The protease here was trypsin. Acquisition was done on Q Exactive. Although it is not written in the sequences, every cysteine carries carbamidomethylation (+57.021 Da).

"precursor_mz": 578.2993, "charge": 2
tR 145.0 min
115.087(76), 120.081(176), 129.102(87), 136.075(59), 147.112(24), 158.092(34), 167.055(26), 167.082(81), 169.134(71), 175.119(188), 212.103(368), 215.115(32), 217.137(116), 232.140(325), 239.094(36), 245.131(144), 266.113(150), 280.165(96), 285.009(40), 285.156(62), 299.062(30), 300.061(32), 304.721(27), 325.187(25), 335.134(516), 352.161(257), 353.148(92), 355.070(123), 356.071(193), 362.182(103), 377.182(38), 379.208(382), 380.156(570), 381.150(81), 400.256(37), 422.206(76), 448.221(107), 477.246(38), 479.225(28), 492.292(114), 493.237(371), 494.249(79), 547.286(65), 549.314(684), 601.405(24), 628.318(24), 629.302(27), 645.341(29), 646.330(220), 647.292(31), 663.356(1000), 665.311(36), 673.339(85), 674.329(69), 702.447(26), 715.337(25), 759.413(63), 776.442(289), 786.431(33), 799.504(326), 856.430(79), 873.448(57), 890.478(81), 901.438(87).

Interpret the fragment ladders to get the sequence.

The precursor ion (m/z 578.2993, charge 2+) has a neutral mass of 1154.584 Da.

y ions read from the C-terminal end; the starting point is water plus a proton (19.018):
y1 175.119: +156.101 = R
y2 232.140: +57.021 = G
y3 379.208: +147.068 = F
y4 492.292: +113.084 = L/I
y5 549.314: +57.022 = G
y6 663.356: +114.042 = N
y7 776.442: +113.086 = L/I
y8 890.478: +114.036 = N
From: last y ion; to: whole peptide (MH+); difference: 265.11 = a gap consistent with H + Q

Start at 1.007 (a proton) and follow the b series from the N-terminus:
b? 266.113: +265.106 = a gap consistent with H + Q
b? 380.156: +114.043 = N
b? 493.237: +113.081 = L/I

From these steps alone: <gap 265.106>NLNGLFGR. L stands for leucine or isoleucine, which have the same mass.

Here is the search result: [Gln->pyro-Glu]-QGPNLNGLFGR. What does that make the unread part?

The gap of 265.106 is [Gln->pyro-Glu]-QGP, calculated 265.106.
The whole peptide comes to 1154.583 Da, against 1154.584 measured.

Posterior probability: 0.99
What each peak is: y1 +R at 175.12 | y2 +G at 232.14 | y3 +F at 379.21 | y4 +L at 492.29 | y5 +G at 549.31 | y6 +N at 663.36 | y7 +L at 776.44 | y8 +N at 890.48 | b3 +[Gln->pyro-Glu]-QGP at 266.11 | b4 +N at 380.16 | b5 +L at 493.24 | y1-NH3 at 158.09 | y2-NH3 at 215.12 | y3-NH3 at 362.18 | y6-NH3 at 646.33 | y7-NH3 at 759.41 | a4 at 352.16 | internal PN at 212.10 | internal LNG at 285.16 | internal PNL at 325.19 | immonium F at 120.08